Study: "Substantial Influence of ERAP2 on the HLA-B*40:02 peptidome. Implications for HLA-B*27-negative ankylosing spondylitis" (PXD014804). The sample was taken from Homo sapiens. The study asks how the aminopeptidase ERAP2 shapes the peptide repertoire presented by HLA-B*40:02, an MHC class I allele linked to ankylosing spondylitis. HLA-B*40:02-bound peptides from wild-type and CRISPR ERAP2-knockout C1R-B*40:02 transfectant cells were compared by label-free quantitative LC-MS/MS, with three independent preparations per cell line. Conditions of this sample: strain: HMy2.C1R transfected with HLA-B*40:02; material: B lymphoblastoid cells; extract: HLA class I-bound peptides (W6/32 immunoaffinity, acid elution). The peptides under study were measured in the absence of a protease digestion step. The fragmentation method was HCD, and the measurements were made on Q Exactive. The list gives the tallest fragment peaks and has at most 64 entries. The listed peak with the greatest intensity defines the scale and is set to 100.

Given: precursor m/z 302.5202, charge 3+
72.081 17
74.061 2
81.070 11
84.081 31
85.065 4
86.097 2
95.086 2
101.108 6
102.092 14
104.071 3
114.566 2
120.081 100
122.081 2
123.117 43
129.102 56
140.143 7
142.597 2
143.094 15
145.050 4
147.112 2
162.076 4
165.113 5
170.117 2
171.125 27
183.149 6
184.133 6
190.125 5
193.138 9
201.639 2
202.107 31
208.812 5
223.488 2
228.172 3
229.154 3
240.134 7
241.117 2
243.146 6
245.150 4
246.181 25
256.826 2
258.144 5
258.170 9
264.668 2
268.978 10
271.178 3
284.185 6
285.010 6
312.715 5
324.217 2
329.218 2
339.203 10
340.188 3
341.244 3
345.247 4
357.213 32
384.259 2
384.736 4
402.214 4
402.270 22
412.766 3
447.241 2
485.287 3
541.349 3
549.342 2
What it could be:
* KEVFGVKV (confidence 0.99)
Modified residues: none; Precursor mass error: +0.6 ppm; Explained intensity: 44%; Backbone bonds with an ion: 5 of 7; From protein: G/T mismatch-specific thymine DNA glycosylase (TDG, Q13569); Precursor neutral mass: 904.539 Da; Residues whose order the peaks leave open: K1-E2, K7-V8
Marked peaks:
m/z 72.081: Imm-V
m/z 84.081: Imm-K-17
m/z 101.108: a1
m/z 120.081: Imm-F
m/z 201.639: y4^2
m/z 228.172: y2-18
m/z 229.154: y2-17
m/z 240.134: b2-18
m/z 241.117: b2-17
m/z 246.181: y2
m/z 258.144: b2
m/z 329.218: a3
m/z 339.203: b3-18
m/z 340.188: b3-17
m/z 345.247: y3
m/z 357.213: b3
m/z 384.259: y4-18
m/z 402.270: y4
m/z 549.342: y5